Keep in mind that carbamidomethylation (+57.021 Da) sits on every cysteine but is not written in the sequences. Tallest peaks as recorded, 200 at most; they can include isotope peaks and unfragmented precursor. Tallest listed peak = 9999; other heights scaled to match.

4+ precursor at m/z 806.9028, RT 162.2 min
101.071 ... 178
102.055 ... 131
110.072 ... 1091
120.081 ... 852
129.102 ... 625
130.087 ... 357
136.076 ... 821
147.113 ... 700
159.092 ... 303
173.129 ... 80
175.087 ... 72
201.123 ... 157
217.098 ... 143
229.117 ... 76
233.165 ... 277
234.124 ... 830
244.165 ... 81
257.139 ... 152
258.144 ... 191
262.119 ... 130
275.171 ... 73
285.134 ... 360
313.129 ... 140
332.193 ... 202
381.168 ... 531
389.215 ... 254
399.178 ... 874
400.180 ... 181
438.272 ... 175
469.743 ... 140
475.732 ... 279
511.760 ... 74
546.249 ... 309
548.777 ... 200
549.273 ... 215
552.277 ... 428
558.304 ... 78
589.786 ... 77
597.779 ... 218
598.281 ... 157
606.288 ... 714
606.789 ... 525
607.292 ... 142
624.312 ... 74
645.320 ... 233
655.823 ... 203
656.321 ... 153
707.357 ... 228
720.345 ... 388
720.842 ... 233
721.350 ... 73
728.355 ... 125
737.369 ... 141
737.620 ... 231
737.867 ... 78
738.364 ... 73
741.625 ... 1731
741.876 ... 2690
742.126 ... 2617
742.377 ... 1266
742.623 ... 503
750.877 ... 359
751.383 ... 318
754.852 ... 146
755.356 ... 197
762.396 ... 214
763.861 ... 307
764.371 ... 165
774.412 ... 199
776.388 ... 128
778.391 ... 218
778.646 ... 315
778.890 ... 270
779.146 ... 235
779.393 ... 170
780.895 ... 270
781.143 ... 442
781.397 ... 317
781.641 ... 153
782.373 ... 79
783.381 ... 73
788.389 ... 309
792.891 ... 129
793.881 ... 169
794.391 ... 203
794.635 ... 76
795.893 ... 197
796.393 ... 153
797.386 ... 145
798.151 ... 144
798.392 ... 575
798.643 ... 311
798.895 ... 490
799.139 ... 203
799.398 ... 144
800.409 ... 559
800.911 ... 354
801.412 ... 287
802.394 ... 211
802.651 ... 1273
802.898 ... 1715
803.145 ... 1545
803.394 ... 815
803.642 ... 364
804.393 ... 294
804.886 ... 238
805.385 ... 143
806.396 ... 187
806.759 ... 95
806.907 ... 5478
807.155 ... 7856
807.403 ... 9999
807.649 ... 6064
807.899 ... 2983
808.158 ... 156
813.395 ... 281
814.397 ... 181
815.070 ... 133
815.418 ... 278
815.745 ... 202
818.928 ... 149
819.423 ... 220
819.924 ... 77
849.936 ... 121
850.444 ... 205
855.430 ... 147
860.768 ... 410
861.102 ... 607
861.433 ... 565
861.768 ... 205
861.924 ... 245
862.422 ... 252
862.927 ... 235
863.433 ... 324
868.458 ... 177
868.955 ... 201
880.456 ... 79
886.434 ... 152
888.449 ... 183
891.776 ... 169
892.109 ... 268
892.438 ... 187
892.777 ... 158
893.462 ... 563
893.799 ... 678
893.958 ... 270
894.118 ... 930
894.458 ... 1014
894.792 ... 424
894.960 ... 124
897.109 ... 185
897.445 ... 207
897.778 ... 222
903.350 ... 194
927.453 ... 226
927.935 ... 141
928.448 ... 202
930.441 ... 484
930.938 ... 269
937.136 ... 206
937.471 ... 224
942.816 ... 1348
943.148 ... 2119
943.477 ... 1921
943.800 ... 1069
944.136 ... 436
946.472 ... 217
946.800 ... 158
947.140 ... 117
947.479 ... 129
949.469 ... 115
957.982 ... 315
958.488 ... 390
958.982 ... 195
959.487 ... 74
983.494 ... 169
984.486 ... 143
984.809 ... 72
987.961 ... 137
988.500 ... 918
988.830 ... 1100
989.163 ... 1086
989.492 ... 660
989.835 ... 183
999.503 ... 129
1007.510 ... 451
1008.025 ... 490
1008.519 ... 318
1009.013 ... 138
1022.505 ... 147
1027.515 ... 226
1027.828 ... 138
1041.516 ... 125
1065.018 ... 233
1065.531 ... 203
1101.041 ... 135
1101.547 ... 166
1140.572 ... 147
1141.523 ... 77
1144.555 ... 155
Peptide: NFHFVHRSADVESVVSGTLRSAFEYGGQK
Assignment confidence: 99%
Mods: none | Molecular formula: C143H214N42O44 | Calculated monoisotopic mass: 3223.5799 Da | Error: +0.7 ppm | Matched intensity: 71% | Cleavages seen: 20 of 28
Explained peaks:
  147.113 y1
  275.171 y2
  332.193 y3
  389.215 y4
  552.277 y5
  707.357 y13 2+
  750.877 y14 2+
  800.409 y15 2+
  849.936 y16 2+
  893.462 y17 2+
  957.982 y18 2+
  1007.510 y19 2+
  1065.018 y20 2+
  815.070 y23 3+
  860.768 y24 3+
  942.816 y26 3+
  988.500 y27 3+
  741.625 y27 4+
  778.391 y28 4+
  262.119 b2
  399.178 b3
  546.249 b4
  645.320 b5
  782.373 b6
  469.743 b7 2+
  548.777 b9 2+
  606.288 b10 2+
  655.823 b11 2+
  720.345 b12 2+
  763.861 b13 2+
  813.395 b14 2+
  891.776 b24 3+
  129.102 y1-H2O
  130.087 y1-NH3
  258.144 y2-NH3
  741.876 y14-H2O 2+
  949.469 y18-NH3 2+
  381.168 b3-H2O
  597.779 b10-NH3 2+
  754.852 b13-H2O 2+
  755.356 b13-NH3 2+
  234.124 a2
  802.394 prec-H2O 4+
  802.651 prec-NH3 4+
  806.907 prec 4+
  201.123 internal-VE-CO
  229.117 internal-VE
  257.139 internal-FH-CO
  285.134 internal-FH
  101.071 Q immonium
  102.055 E immonium
  110.072 H immonium
  120.081 F immonium
  136.076 Y immonium
  400.180 b3 isotope
  598.281 b10-NH3 2+ isotope
  606.789 b10 2+ isotope
  607.292 b10 2+ 2nd isotope
  656.321 b11 2+ isotope
  720.842 b12 2+ isotope
  721.350 b12 2+ 2nd isotope
  742.377 y14-H2O 2+ isotope
  751.383 y14 2+ isotope
  778.646 y28 4+ isotope
  778.890 y28 4+ 2nd isotope
  779.146 y28 4+ 3rd isotope
  783.381 b6 isotope
  800.911 y15 2+ isotope
  801.412 y15 2+ 2nd isotope
  802.898 prec-NH3 4+ isotope
  803.145 prec-NH3 4+ 2nd isotope
  803.394 prec-NH3 4+ 3rd isotope
  807.155 prec 4+ isotope
  807.403 prec 4+ 2nd isotope
  807.649 prec 4+ 3rd isotope
  850.444 y16 2+ isotope
  861.102 y24 3+ isotope
  861.433 y24 3+ 2nd isotope
  861.768 y24 3+ 3rd isotope
  892.109 b24 3+ isotope
  892.438 b24 3+ 2nd isotope
  892.777 b24 3+ 3rd isotope
  893.958 y17 2+ isotope
  943.148 y26 3+ isotope
  943.477 y26 3+ 2nd isotope
  958.488 y18 2+ isotope
  958.982 y18 2+ 2nd isotope
  959.487 y18 2+ 3rd isotope
  988.830 y27 3+ isotope
  989.163 y27 3+ 2nd isotope
  989.492 y27 3+ 3rd isotope

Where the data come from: This one is from Homo sapiens. The sample: method: Q Exactive, LC-MS/MS. The peptides result from digestion with trypsin. Fragmented by HCD.